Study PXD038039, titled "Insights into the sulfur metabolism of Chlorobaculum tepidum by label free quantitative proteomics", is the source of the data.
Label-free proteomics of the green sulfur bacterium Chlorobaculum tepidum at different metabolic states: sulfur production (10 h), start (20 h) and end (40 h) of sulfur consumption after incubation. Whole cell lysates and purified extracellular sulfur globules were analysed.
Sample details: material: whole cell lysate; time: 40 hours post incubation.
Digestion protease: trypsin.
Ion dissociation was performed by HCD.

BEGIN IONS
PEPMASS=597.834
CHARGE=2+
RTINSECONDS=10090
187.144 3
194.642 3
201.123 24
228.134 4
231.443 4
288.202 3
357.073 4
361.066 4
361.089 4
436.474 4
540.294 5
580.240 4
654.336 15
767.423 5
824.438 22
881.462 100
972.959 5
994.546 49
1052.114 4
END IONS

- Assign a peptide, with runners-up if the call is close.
  SIIGGLNAFFR - 0.99

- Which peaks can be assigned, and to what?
    201.123 b2
  228.134 int LN
  540.294 y4
  654.336 y5
  767.423 y6
  824.438 y7
  881.462 y8
  994.546 y9

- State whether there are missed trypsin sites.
  None.